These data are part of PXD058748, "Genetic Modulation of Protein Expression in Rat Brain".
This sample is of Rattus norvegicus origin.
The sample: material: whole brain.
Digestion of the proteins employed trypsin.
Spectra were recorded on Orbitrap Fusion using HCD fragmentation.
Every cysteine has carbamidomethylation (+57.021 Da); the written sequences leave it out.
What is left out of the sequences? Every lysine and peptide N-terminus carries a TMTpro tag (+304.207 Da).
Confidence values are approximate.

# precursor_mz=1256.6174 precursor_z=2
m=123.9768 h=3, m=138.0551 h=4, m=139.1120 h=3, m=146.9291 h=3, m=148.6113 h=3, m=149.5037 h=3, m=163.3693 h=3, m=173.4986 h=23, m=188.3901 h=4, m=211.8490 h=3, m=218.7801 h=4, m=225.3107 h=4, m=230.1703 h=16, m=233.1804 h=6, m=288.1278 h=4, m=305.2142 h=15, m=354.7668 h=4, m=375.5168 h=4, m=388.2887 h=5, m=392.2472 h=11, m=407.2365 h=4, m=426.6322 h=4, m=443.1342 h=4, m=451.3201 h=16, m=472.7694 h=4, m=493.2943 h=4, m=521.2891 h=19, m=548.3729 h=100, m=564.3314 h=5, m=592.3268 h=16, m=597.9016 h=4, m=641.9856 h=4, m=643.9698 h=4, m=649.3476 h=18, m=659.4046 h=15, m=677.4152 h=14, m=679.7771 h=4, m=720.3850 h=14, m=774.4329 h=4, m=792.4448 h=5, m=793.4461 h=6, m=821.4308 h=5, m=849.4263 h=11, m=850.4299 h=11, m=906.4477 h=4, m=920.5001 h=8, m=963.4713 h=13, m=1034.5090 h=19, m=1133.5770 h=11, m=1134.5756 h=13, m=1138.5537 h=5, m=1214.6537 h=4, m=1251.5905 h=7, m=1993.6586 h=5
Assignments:
451.3201: y1 +K
548.3729: y2 +P
677.4152: y3 +E
792.4448: y4 +D
920.5001: y5 +Q
1251.5905: y8 +NGC
392.2472: b1 +S
521.2891: b2 +E
592.3268: b3 +A
649.3476: b4 +G
720.3850: b5 +A
849.4263: b6 +E
906.4477: b7 +G
963.4713: b8 +G
1034.5090: b9 +A
1133.5770: b10 +V
659.4046: y3-H2O
774.4329: y4-H2O
493.2943: a2
564.3314: a3
821.4308: a6
305.2142: whole tag
850.4299: b6 13C
1134.5756: b10 13C
Call: SEAGAEGGAVQNGCQDEPK
Conf.: high
Mods: only the fixed ones | Chemical formula: C90[13C]14H168N26[15N]4O39S | Monoisotopic mass: 2511.2157 Da | Precursor mass error: +1.8 ppm | Share of listed intensity explained: 71% | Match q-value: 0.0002 | Protein's organism: Rattus norvegicus | Measured neutral mass: 2511.220 Da